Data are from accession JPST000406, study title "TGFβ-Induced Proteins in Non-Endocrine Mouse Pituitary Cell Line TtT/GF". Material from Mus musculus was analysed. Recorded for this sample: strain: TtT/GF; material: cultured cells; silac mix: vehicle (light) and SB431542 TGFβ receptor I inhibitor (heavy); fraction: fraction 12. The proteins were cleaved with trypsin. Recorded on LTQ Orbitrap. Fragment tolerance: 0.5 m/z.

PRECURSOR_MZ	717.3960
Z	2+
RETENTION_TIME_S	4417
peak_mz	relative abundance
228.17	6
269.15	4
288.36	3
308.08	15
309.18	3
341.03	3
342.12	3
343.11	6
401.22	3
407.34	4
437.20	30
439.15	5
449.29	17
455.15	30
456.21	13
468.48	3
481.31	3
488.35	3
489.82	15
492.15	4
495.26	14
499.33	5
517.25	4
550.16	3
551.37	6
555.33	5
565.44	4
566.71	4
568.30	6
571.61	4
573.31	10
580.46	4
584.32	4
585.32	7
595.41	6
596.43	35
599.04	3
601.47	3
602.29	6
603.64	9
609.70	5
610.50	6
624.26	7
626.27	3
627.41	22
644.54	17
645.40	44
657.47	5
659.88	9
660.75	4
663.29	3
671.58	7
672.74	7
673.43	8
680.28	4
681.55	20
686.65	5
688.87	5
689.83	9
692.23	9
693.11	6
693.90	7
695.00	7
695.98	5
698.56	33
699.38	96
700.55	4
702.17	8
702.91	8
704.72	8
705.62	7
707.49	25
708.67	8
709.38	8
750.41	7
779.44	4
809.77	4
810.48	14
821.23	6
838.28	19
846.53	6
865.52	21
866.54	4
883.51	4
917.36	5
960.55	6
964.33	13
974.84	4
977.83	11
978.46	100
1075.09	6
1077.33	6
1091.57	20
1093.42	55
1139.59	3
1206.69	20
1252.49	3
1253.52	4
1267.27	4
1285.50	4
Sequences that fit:
- LNIDPATITWQR[+6.0201], probability 99%
Mods: a heavy SILAC label on R12
Matched intensity: 31%
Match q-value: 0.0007
From protein: Monofunctional C1-tetrahydrofolate synthase, mitochondrial (Mthfd1l, Q3V3R1)
Order not shown by the fragments: L1-N2, P5-A6, W10-Q11
Fragment ions:
y8	978.46
y9	1093.42
y4	596.43
b7-H2O	707.49
y10	1206.69
b8	838.28
y8++	489.82
y3	495.26
y6	810.48
y5-NH3	692.23
y5	709.38
b6	624.26
y8-H2O	960.55
b2	228.17
b4-NH3	439.15
b11	1253.52